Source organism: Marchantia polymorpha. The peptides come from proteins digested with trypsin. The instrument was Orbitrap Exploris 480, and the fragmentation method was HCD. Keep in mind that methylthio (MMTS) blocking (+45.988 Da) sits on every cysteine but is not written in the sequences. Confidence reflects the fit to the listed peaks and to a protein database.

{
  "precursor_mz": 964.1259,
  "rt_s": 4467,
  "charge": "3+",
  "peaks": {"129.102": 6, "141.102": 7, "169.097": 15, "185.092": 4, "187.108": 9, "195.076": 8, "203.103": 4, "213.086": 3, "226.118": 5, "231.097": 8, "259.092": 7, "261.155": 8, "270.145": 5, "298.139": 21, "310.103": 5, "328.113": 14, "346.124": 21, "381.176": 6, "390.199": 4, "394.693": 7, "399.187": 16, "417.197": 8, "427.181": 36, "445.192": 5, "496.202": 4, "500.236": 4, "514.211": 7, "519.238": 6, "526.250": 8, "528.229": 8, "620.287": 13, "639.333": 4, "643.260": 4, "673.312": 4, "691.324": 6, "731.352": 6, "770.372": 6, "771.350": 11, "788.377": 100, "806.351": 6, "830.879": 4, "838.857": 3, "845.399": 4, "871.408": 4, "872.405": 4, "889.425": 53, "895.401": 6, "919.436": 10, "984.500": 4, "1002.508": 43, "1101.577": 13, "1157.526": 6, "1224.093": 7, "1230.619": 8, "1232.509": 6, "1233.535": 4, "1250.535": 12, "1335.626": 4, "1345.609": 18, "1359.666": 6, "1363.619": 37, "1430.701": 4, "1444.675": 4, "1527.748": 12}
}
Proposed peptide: ETDVSTSTADKDLPAEEVLTPATEENK
Assignment confidence: almost certain
Modified residues: none
Precursor error: -1.9 ppm
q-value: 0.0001
Neutral mass: 2889.356 Da
Order not shown by the fragments: E1-T2, S5-D12, N26-K27
Matched peaks:
129.102	y1-H2O
141.102	internal PA-CO
169.097	internal PA
187.108	internal VS
203.103	a2
213.086	b2-H2O
231.097	b2
259.092	internal EE
261.155	y2
270.145	internal TPA
298.139	internal PAE
328.113	b3-H2O
346.124	b3
390.199	y3
394.693	y7(2+)
399.187	internal PATE
417.197	a4
427.181	b4-H2O
445.192	b4
514.211	b5-H2O
519.238	y4
526.250	internal PAEEV
528.229	internal PATEE
620.287	y5
639.333	internal PAEEVL
673.312	y6-H2O
691.324	y6
770.372	y7-H2O
771.350	y7-NH3
788.377	y7
830.879	b16(2+)
871.408	y8-H2O
872.405	y8-NH3
889.425	y8
895.401	b17(2+)
984.500	y9-H2O
1002.508	y9
1101.577	y10
1230.619	y11
1250.535	b12
1335.626	a13
1345.609	b13-H2O
1359.666	y12
1363.619	b13
1430.701	y13
1527.748	y14